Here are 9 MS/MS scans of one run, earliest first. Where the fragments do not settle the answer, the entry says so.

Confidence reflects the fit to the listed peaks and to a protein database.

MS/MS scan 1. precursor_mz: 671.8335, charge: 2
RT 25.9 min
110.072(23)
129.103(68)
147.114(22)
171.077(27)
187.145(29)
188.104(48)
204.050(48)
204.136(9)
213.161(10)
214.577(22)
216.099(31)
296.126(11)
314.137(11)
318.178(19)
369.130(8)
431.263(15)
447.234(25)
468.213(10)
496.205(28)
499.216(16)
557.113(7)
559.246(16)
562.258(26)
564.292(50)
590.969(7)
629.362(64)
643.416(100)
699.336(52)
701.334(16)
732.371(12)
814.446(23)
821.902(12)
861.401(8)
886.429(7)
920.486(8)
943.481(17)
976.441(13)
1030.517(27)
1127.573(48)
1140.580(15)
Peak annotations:
147.114	y_1 +K
629.362	y_6
814.446	y_8 +GQ
943.481	y_9 +E
1030.517	y_10 +S
1127.573	y_11 +P
564.292	y_11++
216.099	b_2 +NT
129.103	y_1-H2O
296.126	b_3-NH3
188.104	a_2
314.137	PSE internal
499.216	PSEGQ internal
Proposed peptide: NTPSEGQPNTGLK (prob. 98%)

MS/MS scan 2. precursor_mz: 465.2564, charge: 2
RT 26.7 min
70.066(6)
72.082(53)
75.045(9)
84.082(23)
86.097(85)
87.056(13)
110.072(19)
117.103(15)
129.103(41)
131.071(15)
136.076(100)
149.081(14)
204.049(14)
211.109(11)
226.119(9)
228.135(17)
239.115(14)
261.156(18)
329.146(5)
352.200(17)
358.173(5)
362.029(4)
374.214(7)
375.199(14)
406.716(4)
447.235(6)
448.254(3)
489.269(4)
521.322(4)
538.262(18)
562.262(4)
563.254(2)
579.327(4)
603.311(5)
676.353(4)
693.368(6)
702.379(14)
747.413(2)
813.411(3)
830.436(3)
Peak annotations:
261.156	y_2 +NK
489.269	y_4 +DL
603.311	y_5 +N
702.379	y_6 +V
830.436	y_7 +Q
228.135	b_2 +VQ
129.103	y_1-H2O
813.411	y_7-NH3
406.716	y_7-H2O++
211.109	b_2-NH3
538.262	b_5-H2O
329.146	VND internal
72.082	imm(V)
84.082	imm(K-NH3)
86.097	imm(L/I)
87.056	imm(N)
Proposed peptide: VQVNDLNK (prob. 90%)

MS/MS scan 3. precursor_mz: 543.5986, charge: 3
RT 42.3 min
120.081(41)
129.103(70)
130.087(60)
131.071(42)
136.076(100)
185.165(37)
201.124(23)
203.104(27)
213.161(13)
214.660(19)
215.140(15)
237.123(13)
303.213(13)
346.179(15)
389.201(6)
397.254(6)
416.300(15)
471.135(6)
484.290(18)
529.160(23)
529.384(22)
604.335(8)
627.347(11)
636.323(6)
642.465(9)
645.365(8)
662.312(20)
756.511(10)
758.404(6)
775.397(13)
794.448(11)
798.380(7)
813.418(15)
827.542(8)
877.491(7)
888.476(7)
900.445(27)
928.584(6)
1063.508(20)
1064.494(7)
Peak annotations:
397.254	y_3 +LHK
627.347	y_5 +TE
813.418	y_7 +GE
900.445	y_8 +S
1063.508	y_9 +Y
203.104	b_2 +TT
129.103	y_1-H2O
130.087	y_1-NH3
136.076	imm(Y)
Proposed peptide: TTYSLYSGETELHK (prob. 90%)

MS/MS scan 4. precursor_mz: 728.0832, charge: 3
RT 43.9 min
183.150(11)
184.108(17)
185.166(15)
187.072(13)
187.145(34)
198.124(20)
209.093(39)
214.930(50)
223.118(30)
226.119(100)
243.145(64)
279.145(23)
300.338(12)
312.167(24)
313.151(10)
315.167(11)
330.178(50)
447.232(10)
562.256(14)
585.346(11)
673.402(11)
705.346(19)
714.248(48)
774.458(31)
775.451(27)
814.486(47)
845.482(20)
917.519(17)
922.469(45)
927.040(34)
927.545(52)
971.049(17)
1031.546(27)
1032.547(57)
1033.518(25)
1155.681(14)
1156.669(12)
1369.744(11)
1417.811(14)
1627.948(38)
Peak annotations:
187.145	y_3++ +IIK
1155.681	y_10
1417.811	y_12 +YV
1627.948	y_14 +PI
814.486	y_14++
927.040	y_16++ +PQ
243.145	b_2 +NK
330.178	b_3 +S
226.119	b_2-NH3
312.167	b_3-H2O
313.151	b_3-NH3
927.545	y_16++ isotope
Proposed peptide: NKSPQPIYVNSTRPNIIIK (prob. 90%)

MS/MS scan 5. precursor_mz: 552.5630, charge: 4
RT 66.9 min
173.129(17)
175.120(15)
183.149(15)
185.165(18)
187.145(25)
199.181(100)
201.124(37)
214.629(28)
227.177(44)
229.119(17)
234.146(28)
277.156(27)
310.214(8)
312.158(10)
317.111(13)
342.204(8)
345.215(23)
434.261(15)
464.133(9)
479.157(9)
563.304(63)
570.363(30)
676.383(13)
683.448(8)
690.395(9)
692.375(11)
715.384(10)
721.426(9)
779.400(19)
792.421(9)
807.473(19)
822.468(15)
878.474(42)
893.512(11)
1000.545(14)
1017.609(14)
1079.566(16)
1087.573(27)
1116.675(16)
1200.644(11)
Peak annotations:
234.146	y_2 +SK
434.261	y_4 +SL
563.304	y_5 +E
676.383	y_6 +I
201.124	b_2 +IS
807.473	b_7
1017.609	b_9 +PL
1116.675	b_10 +V
692.375	y_13-NH3++
690.395	b_6-H2O
173.129	a_2
310.214	VPL internal
317.111	SND internal
Proposed peptide: ISHLKEVPLVVSNDIESLSK (prob. 90%)

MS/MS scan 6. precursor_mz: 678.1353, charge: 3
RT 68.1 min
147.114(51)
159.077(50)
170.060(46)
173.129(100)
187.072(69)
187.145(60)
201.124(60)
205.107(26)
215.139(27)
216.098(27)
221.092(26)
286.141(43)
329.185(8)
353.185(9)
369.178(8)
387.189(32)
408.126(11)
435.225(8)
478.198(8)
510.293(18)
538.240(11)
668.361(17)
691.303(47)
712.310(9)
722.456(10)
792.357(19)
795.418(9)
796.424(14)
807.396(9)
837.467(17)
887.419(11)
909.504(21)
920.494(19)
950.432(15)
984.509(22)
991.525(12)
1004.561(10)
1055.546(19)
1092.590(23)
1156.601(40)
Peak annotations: none made
Proposed peptide: no peptide assigned

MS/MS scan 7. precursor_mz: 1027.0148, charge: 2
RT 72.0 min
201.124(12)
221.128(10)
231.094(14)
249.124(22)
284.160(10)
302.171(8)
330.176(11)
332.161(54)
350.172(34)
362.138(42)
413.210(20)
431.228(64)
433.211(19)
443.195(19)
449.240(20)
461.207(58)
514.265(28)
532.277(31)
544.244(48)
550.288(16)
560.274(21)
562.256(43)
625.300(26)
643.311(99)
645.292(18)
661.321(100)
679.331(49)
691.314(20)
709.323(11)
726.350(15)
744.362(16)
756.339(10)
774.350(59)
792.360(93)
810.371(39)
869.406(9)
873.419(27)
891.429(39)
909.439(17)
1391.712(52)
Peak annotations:
1391.712	y_11
645.292	b_6-NH3
Proposed peptide: GELNTFPTLQQNQMYIR (prob. 60%)

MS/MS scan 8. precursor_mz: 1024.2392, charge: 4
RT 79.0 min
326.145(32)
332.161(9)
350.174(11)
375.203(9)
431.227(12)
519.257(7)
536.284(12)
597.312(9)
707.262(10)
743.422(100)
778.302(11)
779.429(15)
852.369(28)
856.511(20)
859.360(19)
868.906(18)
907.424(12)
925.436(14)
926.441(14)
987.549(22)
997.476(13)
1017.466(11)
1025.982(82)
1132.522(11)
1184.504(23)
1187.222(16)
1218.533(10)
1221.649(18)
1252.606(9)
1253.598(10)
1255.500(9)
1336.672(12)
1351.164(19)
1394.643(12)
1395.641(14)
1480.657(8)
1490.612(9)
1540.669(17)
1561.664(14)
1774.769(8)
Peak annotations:
743.422	y_6
856.511	y_7 +I
987.549	y_8 +M
1221.649	y_10 +SF
1336.672	y_11 +D
1252.606	y_21++
536.284	b_5
1132.522	b_12
1394.643	b_14 +FD
1480.657	b_28++
519.257	b_5-NH3
326.145	PNN internal
1395.641	b_14 isotope
Proposed peptide: PIPNNPGAGENAFDPVFVKDDDGYDLDSFMIPAHYKK (prob. 90%)

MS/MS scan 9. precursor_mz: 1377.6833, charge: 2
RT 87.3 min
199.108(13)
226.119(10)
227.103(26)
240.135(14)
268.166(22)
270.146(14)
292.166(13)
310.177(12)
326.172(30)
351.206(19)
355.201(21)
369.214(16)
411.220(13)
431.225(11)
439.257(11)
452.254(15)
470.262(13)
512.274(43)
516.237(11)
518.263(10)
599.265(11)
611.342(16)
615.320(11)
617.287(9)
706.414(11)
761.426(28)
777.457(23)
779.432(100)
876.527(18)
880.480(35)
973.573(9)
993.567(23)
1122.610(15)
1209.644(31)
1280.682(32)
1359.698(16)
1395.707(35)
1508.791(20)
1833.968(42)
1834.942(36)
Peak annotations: none made
Proposed peptide: no confident match

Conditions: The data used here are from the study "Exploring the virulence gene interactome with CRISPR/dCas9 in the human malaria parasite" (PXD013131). The analysed material came from Plasmodium falciparum 3D7. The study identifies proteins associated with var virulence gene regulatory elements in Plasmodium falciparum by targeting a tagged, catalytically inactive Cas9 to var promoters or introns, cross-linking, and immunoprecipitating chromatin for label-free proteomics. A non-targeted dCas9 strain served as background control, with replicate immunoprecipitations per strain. Formaldehyde cross-linked ring-stage parasites, nuclear chromatin sonicated, anti-HA immunoprecipitation of dCas9-3HA, on-bead trypsin/LysC digestion, C18 StageTip desalting; nanoLC-MS/MS data-dependent label-free on Q Exactive HF-X. Experimental condition: strain: 3D7. The protease used was trypsin. Instrument: Q Exactive HF-X; fragmentation: HCD.